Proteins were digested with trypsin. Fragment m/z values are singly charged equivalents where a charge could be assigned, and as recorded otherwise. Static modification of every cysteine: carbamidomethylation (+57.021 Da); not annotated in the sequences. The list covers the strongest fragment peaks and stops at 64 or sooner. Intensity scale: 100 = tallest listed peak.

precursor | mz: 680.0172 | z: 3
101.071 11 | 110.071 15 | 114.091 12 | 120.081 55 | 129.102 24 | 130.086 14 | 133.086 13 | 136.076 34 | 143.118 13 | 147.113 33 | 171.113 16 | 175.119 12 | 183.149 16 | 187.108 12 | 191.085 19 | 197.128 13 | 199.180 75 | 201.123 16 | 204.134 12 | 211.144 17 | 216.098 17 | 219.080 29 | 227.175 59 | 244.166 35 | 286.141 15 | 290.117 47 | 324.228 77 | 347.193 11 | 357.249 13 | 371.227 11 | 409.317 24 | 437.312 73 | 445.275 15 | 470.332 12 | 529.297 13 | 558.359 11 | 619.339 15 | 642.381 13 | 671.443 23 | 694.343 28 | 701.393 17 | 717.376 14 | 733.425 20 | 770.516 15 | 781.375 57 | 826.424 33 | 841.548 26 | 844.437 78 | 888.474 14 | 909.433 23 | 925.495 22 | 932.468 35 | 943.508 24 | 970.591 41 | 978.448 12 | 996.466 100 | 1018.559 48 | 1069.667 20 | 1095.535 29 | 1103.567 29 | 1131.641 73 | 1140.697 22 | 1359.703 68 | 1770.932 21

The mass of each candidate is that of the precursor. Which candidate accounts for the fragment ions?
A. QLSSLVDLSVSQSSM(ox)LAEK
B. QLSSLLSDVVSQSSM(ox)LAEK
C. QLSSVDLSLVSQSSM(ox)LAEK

B = QLSSLLSDVVSQSSM(ox)LAEK. A count of matched b and y ions gives 9 for A, 11 for B and 8 for C.

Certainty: 99%
Fragment assignments: 147.113 is y1, 347.193 is y3, 694.343 is y6, 781.375 is y7, 909.433 is y8, 996.466 is y9, 1095.535 is y10, 529.297 is b5, 642.381 is b6, 844.437 is b8, 943.508 is b9, 129.102 is y1-H2O, 130.086 is y1-NH3, 717.376 is y7-CH4SO, 932.468 is y9-CH4SO, 978.448 is y9-H2O, 826.424 is b8-H2O, 925.495 is b9-H2O, 101.071 is a1